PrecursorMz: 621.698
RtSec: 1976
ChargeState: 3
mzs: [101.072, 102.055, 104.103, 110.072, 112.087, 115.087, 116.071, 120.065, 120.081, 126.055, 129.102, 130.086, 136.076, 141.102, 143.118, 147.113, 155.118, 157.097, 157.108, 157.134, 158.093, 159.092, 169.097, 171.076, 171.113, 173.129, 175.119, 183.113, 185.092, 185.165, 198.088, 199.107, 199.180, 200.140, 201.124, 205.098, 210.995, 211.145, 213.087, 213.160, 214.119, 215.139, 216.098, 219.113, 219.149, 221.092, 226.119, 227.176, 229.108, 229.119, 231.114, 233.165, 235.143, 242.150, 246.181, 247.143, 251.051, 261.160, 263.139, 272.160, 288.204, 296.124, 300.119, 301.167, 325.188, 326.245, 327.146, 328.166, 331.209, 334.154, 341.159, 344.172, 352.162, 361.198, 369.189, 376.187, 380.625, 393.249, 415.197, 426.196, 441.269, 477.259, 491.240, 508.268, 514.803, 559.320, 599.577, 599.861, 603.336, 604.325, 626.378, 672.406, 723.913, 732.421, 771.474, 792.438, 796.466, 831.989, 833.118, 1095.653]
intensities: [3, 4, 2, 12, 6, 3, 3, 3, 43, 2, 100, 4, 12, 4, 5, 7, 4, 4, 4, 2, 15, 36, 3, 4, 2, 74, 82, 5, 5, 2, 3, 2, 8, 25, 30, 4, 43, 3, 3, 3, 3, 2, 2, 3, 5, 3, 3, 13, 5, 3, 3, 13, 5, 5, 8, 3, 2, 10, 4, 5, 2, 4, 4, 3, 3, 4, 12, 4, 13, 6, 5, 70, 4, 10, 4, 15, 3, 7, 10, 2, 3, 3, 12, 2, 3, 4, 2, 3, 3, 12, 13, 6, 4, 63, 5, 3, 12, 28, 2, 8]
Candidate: SLAKPDRPNIVLVEGVR
Match confidence: almost certain
Alternative assignments: none
Modifications: none | Formula: C82H143N25O24 | Calculated monoisotopic mass: 1862.0738 Da | Matched intensity: 37% | Precursor neutral mass: 1862.072 Da | Order not shown by the fragments: S1-L2, P5-D6, P8-I10, V13-E14, G15-V16
Annotated peaks: 175.119 [y1], 173.129 [a2], 732.421 [y13^2], 201.124 [b2], 831.989 [y15^2], 158.093 [y1-17], 626.378 [y11^2], 331.209 [y3], 796.466 [y14^2], 1095.653 [y10], 112.087 [imm(R-17)], 672.406 [y6], 183.113 [b2-18], 272.160 [b3], 771.474 [y7], 326.245 [int(IVL)], 723.913 [y13-17^2], 369.189 [int(PDR)], 102.055 [imm(E)], 157.108 [y1-18], 559.320 [y5], 441.269 [int(VLVE)], 325.188 [int(PNI)]

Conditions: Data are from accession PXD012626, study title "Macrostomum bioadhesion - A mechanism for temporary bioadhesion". Organism(s): Macrostomum lignano. Recorded for this sample: strain: DV1. Proteolysis: trypsin. Fragmentation: HCD; instrument: Q Exactive.